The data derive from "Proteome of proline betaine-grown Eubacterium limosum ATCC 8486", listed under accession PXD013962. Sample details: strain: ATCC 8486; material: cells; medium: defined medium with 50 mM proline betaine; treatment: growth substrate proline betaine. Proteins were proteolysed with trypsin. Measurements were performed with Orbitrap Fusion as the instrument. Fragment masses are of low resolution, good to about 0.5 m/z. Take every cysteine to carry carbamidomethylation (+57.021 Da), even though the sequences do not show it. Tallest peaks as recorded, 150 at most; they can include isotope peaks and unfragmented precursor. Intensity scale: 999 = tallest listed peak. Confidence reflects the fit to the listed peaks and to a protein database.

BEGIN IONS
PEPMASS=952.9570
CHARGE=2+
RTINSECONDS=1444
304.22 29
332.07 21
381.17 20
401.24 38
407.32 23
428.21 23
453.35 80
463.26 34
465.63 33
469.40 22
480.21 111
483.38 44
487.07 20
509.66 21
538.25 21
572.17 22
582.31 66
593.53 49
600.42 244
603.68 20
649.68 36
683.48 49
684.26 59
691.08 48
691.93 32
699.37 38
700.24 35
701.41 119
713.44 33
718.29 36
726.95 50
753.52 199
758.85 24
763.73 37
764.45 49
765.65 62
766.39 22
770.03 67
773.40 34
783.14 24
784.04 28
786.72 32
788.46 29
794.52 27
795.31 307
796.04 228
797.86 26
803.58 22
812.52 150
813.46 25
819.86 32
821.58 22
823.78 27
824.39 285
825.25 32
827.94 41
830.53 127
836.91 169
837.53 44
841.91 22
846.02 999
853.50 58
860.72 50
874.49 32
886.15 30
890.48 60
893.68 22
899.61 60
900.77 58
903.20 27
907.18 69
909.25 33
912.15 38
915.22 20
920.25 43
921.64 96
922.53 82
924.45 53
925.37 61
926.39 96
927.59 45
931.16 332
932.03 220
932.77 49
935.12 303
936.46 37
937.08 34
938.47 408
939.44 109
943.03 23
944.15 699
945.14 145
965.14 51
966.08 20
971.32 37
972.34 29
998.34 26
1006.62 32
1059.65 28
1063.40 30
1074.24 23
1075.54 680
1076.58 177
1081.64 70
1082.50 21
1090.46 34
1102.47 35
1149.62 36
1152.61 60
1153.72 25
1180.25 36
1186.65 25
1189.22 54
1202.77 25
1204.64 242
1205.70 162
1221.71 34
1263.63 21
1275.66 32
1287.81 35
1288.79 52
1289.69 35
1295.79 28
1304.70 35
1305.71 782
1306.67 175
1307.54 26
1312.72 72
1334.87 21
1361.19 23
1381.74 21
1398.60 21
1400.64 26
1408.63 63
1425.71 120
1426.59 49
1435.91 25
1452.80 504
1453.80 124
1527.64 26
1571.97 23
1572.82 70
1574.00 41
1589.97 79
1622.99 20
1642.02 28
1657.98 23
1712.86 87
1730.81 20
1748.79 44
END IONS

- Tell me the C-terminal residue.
  Arginine, R.

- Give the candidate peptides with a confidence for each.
  TITHFTEHNACLFSAR (prob. 99%)

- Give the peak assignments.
  453.35 -> b4, 463.26 -> y4-NH3, 480.21 -> y4, 582.31 -> b5-H2O, 593.53 -> y5, 600.42 -> b5, 683.48 -> b6-H2O, 701.41 -> b6, 753.52 -> y6, 795.31 -> y13²⁺, 812.52 -> b7-H2O, 824.39 -> y7, 825.25 -> y7 M+1, 830.53 -> b7, 836.91 -> y14-H2O²⁺, 846.02 -> y14²⁺, 938.47 -> y8, 939.44 -> y8 M+1, 944.15 -> p-H2O²⁺, 1075.54 -> y9, 1076.58 -> y9 M+1, 1081.64 -> b9, 1082.50 -> b9 M+1, 1152.61 -> b10, 1153.72 -> b10 M+1, 1186.65 -> y10-H2O, 1204.64 -> y10, 1205.70 -> y10 M+1, 1305.71 -> y11, 1306.67 -> y11 M+1, 1312.72 -> b11, 1425.71 -> b12, 1426.59 -> b12 M+1, 1452.80 -> y12, 1453.80 -> y12 M+1, 1712.86 -> b15-H2O, 1730.81 -> b15